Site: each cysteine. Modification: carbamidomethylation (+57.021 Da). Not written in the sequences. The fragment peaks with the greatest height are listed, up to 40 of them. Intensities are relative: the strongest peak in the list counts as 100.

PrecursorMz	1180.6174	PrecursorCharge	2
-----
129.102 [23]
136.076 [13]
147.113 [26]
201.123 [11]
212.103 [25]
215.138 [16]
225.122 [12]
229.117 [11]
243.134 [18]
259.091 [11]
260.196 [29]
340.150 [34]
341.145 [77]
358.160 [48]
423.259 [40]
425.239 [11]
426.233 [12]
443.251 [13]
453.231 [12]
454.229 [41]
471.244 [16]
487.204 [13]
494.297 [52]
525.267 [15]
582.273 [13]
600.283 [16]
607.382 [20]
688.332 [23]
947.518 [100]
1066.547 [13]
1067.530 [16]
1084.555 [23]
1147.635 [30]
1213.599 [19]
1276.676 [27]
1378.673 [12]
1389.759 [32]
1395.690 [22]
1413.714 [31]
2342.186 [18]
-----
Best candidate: ELDLEENKLESLPNEIAYLK [confident]
Elemental formula: C105H170N24O37 | Cleavages seen: 13 of 19 | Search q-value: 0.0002 | Measured neutral mass: 2359.220 Da
Labelled peaks:
147.113  y1
260.196  y2
423.259  y3
494.297  y4
607.382  y5
947.518  y8
1147.635  y10
1276.676  y11
1389.759  y12
243.134  b2
358.160  b3
471.244  b4
600.283  b5
1084.555  b9
1213.599  b10
1413.714  b12
129.102  y1-H2O
225.122  b2-H2O
340.150  b3-H2O
453.231  b4-H2O
582.273  b5-H2O
1066.547  b9-H2O
1067.530  b9-NH3
1395.690  b12-H2O
215.138  a2
443.251  a4
201.123  internal-SL
212.103  internal-PN
229.117  internal-LD
259.091  internal-EE
341.145  internal-PNE
454.229  internal-LPNE
487.204  internal-DLEE
525.267  internal-PNEIA
688.332  internal-PNEIAY
136.076  imm. Y

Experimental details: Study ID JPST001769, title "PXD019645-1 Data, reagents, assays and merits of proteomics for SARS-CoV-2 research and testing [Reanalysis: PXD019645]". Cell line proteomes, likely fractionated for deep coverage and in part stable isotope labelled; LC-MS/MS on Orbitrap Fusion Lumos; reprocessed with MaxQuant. The digestion used trypsin. For these measurements the instrument was Orbitrap Fusion Lumos.